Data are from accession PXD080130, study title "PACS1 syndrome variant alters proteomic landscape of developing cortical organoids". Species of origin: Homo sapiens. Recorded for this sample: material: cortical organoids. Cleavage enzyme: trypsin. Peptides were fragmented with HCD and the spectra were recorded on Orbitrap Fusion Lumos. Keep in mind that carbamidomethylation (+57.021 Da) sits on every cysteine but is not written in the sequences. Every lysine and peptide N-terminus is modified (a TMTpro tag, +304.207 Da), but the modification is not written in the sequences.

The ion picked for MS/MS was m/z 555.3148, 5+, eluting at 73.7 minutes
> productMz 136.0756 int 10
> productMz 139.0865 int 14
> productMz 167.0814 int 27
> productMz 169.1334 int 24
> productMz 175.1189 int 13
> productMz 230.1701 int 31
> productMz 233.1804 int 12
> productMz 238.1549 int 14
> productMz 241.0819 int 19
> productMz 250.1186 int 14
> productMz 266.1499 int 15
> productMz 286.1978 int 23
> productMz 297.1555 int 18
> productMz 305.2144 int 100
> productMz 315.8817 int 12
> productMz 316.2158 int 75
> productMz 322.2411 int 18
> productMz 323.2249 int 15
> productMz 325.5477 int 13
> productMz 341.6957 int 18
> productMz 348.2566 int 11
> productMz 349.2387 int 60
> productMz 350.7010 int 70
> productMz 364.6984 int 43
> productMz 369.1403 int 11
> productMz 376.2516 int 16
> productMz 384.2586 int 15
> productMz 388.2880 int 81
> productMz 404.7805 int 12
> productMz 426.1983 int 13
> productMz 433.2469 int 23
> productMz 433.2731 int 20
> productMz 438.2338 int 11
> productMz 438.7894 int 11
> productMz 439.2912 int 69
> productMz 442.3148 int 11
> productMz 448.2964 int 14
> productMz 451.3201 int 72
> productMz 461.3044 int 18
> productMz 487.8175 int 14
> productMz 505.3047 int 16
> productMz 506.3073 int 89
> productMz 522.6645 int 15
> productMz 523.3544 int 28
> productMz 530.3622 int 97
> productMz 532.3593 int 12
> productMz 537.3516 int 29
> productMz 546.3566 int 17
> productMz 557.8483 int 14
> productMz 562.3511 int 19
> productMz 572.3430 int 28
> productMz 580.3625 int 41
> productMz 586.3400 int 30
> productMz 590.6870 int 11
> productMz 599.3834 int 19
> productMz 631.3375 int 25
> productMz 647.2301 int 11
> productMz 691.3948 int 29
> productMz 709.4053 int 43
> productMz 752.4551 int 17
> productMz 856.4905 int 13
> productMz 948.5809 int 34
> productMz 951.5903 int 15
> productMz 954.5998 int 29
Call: AKS[+79.9663]PVPKS[+79.9663]PVEEK
Reliability: almost certain
Modifications: phosphorylation on S3 and phosphorylation on S8; Elemental formula: C94[13C]28H208N20[15N]8O38P2; Calculated monoisotopic mass: 2771.5382 Da; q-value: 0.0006; Protein match: Neurofilament medium polypeptide (NEFM, P07197); Position in protein: 613-625; Species: Homo sapiens; Stretches of unproven order: S3-V5, P6-V10
Labelled peaks: {"whole tag": 305.2144, "a1": 348.2566, "b1": 376.2516, "b2++": 404.7805, "b3-H3PO4++": 439.2912, "y1": 451.3201, "b4-H3PO4++": 487.8175, "b5-H3PO4++": 537.3516, "y2-H2O": 562.3511, "y2": 580.3625, "b5++": 586.3400, "y3-H2O": 691.3948, "y3": 709.4053, "y8-H3PO4++": 752.4551}